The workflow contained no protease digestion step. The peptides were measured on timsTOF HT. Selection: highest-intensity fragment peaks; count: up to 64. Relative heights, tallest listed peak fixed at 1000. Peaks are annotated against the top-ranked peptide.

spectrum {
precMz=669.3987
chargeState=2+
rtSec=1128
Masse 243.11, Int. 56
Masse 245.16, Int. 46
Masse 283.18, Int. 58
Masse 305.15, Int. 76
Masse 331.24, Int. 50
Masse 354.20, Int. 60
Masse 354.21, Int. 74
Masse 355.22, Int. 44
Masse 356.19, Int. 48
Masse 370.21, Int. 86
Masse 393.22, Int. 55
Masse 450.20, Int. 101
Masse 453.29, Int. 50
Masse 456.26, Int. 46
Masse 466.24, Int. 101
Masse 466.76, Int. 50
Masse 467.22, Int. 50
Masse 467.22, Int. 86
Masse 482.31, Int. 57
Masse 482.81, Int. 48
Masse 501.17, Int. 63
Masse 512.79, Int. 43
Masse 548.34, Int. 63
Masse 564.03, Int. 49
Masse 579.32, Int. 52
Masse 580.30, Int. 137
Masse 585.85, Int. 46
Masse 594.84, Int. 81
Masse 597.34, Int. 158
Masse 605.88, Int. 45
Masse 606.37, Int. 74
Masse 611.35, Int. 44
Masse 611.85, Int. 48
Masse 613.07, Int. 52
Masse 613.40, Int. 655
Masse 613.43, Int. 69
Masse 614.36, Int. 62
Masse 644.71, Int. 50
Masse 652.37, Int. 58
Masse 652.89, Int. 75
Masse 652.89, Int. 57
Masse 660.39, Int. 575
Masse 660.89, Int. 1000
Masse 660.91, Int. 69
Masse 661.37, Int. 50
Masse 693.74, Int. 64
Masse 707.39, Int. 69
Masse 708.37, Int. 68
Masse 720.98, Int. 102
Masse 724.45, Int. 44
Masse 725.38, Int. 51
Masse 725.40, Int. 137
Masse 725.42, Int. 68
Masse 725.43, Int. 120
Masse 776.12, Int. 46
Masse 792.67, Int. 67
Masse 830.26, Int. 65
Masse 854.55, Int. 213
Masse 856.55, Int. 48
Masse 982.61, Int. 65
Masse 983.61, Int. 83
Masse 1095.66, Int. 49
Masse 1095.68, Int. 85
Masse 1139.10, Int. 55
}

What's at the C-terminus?
Leucine or isoleucine (L/I)

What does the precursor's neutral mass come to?
The neutral mass is 1336.783 Da, from (m/z − 1.00728) × 2.

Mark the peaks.
331.24 is y3 +AKL, 613.40 is y6 +PGK, 854.55 is y8 +LQ, 982.61 is y9 +Q, 1095.68 is y10 +L, 548.34 is y10^2, 243.11 is b2 +QN, 356.19 is b3 +L, 597.34 is b5 +QL, 725.40 is b6 +Q, 724.45 is y7-NH3, 466.24 is b4-H2O, 467.22 is b4-NH3, 579.32 is b5-H2O, 580.30 is b5-NH3, 707.39 is b6-H2O, 708.37 is b6-NH3, 594.84 is b11-H2O^2, 660.39 is precursor-H2O^2, 660.89 is precursor-NH3^2, 283.18 is internal-PGK

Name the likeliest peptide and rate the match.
{"QNLQLQPGKAKL": "almost certain, 99%"}

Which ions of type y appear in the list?
y3, y6, y8, y9 and y10.